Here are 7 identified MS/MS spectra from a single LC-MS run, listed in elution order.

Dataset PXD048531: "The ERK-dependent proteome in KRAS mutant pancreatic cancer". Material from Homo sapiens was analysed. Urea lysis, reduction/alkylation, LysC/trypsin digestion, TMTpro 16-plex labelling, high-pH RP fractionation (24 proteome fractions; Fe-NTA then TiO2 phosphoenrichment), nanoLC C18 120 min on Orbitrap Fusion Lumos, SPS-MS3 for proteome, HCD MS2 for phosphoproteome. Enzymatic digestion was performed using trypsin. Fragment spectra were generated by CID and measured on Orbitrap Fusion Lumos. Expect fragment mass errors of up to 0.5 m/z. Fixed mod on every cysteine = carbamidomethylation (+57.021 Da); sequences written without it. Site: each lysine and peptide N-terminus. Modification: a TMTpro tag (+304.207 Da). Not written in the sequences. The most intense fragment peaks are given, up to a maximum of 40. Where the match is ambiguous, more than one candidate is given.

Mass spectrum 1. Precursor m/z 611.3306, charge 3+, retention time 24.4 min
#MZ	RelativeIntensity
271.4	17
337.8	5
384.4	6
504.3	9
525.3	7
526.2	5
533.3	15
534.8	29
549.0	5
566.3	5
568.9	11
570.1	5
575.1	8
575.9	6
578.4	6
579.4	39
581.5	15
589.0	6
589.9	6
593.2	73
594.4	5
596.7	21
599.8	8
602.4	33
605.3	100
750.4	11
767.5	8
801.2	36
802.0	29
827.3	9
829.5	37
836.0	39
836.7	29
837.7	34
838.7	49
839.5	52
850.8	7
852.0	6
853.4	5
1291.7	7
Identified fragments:
m/z 271.4: y4^2
m/z 504.3: b2
m/z 533.3: b7^2
m/z 534.8: y9^2
m/z 581.5: b8^2
m/z 605.3: parent-H2O^3
m/z 750.4: y6-NH3
m/z 767.5: y6
m/z 829.5: b12^2
m/z 836.7: b5
m/z 1291.7: b9
Call: QACTAQTPEPLRR
Match confidence: 99%
Modified residues: only the fixed ones
Molecular formula: C70[13C]7H131N23[15N]2O24S
Precursor mass error: +0.3 ppm
Species: Homo sapiens
Order not fixed by the main ion series: Q1-A2, C3-T4, Q6-T7, P10-R12

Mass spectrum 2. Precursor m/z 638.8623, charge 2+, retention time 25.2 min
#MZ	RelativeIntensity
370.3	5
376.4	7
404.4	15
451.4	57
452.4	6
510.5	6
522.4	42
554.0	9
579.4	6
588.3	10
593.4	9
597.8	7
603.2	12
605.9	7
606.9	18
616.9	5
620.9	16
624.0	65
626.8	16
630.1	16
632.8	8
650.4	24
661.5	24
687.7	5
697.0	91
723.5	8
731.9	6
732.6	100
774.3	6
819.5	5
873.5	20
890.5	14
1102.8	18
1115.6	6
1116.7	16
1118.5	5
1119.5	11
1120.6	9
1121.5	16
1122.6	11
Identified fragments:
m/z 370.3: y3-NH3
m/z 376.4: a1
m/z 404.4: b1
m/z 630.1: parent-H2O^2
m/z 774.3: y7
m/z 819.5: b5
m/z 873.5: y8
m/z 890.5: b6
m/z 1102.8: b8
Call: VVSTQAPDR
Match confidence: 90%
Modified residues: only the fixed ones
Molecular formula: C48[13C]7H94N14[15N]2O18
Precursor mass error: -0.6 ppm
Species: Homo sapiens
Order not fixed by the main ion series: S3-Q5, P7-D8

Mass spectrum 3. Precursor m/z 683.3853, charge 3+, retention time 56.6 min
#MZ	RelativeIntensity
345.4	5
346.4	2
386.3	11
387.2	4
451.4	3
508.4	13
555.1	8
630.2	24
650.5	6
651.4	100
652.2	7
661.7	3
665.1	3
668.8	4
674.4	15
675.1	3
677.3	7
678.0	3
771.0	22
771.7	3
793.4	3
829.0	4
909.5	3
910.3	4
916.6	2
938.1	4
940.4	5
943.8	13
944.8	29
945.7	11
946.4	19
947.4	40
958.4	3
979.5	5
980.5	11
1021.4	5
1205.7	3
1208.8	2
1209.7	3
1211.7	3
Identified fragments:
m/z 451.4: y1
m/z 508.4: y2
m/z 555.1: b7^2
m/z 771.0: b11^2
m/z 793.4: y11^2
m/z 829.0: y12^2
m/z 940.4: y6
m/z 1205.7: b8
Call: SATLQFRPGYDGK
Match confidence: 90%
Modified residues: only the fixed ones
Molecular formula: C80[13C]14H148N20[15N]4O26
Precursor mass error: -0.3 ppm
Species: Homo sapiens
Order not fixed by the main ion series: T3-R7, G9-D11

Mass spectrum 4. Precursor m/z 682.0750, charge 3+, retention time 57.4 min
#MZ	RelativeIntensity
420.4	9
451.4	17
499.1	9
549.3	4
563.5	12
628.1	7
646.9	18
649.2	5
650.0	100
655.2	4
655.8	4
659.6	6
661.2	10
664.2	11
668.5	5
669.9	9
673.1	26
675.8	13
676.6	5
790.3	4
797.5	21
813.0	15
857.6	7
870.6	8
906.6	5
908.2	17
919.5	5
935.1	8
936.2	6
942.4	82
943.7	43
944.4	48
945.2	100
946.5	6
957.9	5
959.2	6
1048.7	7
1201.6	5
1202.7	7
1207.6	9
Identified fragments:
m/z 420.4: b1
m/z 451.4: y1
m/z 499.1: y3^2
m/z 549.3: b2
m/z 563.5: y4^2
m/z 628.1: y5^2
m/z 675.8: y6-H2O^2
m/z 797.5: b8^2
m/z 813.0: y8^2
m/z 919.5: b5
m/z 1048.7: b6
Call: DEQIEELKK
Match confidence: 98%
Modified residues: only the fixed ones
Molecular formula: C72[13C]21H157N15[15N]6O28
Precursor mass error: -0.1 ppm
Species: Homo sapiens
Order not fixed by the main ion series: Q3-I4, L7-K8

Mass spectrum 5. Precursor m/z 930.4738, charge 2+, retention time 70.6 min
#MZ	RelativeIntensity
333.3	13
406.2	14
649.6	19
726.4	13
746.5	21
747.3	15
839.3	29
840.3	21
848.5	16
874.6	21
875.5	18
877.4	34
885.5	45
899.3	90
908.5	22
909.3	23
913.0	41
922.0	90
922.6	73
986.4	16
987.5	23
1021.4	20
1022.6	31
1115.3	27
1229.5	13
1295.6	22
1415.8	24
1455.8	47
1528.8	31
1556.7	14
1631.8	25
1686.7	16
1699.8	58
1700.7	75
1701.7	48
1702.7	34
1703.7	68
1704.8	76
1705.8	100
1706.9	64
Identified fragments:
m/z 333.3: y3
m/z 406.2: b1
m/z 726.4: b3
m/z 746.5: y7
m/z 839.3: b4
m/z 874.6: y8
m/z 986.4: b5
m/z 1021.4: y9
Call: TCCLFQNSVIASR
Match confidence: 90%
Modified residues: only the fixed ones
Molecular formula: C72[13C]7H131N21[15N]2O24S2
Precursor mass error: -1.3 ppm
Species: Homo sapiens
Order not fixed by the main ion series: N7-I10, A11-R13

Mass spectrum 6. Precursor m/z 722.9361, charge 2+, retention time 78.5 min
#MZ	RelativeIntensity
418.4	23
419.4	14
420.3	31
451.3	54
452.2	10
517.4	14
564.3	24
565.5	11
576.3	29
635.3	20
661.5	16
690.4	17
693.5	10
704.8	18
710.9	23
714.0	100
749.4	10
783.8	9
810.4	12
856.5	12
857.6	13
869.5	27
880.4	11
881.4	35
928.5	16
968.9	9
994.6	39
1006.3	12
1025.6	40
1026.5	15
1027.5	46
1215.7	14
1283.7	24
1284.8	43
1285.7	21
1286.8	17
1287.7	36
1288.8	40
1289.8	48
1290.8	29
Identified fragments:
m/z 420.3: b1
m/z 451.3: y1
m/z 452.2: y1 M+1
m/z 564.3: y2
m/z 565.5: y2 M+1
m/z 576.3: b3
m/z 635.3: y3
m/z 714.0: parent-H2O^2
m/z 810.4: b5
m/z 869.5: y5
m/z 881.4: b6
m/z 994.6: b7
m/z 1025.6: y7
m/z 1026.5: y7 M+1
Call: DGVFSALK
Match confidence: 98%
Modified residues: only the fixed ones
Molecular formula: C54[13C]14H111N11[15N]4O18
Precursor mass error: -0.4 ppm
Species: Homo sapiens
Order not fixed by the main ion series: G2-V3, F4-S5

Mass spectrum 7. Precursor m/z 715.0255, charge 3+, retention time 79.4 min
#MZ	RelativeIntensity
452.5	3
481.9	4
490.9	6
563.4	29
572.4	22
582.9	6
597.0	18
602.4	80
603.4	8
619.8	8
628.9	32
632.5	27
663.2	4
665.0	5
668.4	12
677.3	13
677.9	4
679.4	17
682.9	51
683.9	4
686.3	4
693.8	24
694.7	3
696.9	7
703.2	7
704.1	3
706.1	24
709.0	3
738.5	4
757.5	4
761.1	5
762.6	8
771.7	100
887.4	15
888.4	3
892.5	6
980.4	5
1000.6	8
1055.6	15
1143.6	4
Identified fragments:
m/z 452.5: b1
m/z 572.4: b7^2
m/z 602.4: y5
m/z 603.4: y5 M+1
m/z 619.8: b8-H2O^2
m/z 628.9: b8^2
m/z 668.4: b3
m/z 677.3: b9-H2O^2
m/z 686.3: b9^2
m/z 706.1: b10-H2O^2
m/z 738.5: y13^2
m/z 762.6: b11-H2O^2
m/z 771.7: b11^2
m/z 887.4: y8
m/z 888.4: y8 M+1
m/z 980.4: b6
m/z 1000.6: y9
m/z 1143.6: b7
Call: FSEPNTYIDGLPSQDR
Match confidence: 90%
Modified residues: only the fixed ones
Molecular formula: C88[13C]7H144N22[15N]2O32
Precursor mass error: -0.3 ppm
Species: Homo sapiens
Order not fixed by the main ion series: S2-E3, P4-T6, G10-L11, P12-R16